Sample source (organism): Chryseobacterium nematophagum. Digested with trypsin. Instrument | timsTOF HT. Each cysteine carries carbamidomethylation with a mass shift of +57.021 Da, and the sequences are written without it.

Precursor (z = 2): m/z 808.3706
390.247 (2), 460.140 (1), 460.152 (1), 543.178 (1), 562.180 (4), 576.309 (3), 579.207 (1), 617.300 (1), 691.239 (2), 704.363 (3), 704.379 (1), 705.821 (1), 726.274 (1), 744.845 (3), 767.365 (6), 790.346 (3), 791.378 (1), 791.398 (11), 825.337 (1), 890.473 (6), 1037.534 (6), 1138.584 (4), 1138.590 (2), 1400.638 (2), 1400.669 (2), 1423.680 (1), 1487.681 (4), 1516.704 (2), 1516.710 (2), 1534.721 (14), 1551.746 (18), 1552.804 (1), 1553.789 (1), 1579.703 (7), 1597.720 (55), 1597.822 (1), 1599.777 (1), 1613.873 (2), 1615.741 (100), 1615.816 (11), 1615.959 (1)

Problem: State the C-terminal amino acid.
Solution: R = arginine.

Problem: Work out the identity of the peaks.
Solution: 390.247 [y3] | 576.309 [y5] | 704.363 [y6] | 791.398 [y7] | 890.473 [y8] | 1037.534 [y9] | 1138.584 [y10] | 1400.638 [y12] | 1487.681 [y13] | 579.207 [b5] | 726.274 [b6] | 825.337 [b7] | 1423.680 [y13-CH4SO] | 460.152 [b4-H2O] | 562.180 [b5-NH3] | 1615.741 [parent]

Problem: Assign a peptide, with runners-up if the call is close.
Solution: QSM(ox)DTFVSQADKSR [confident]

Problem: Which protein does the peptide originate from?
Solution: Tetratricopeptide repeat protein (D1631_17585, A0A3M7TKP4), residues 325 to 338 (shared; other genes: 1).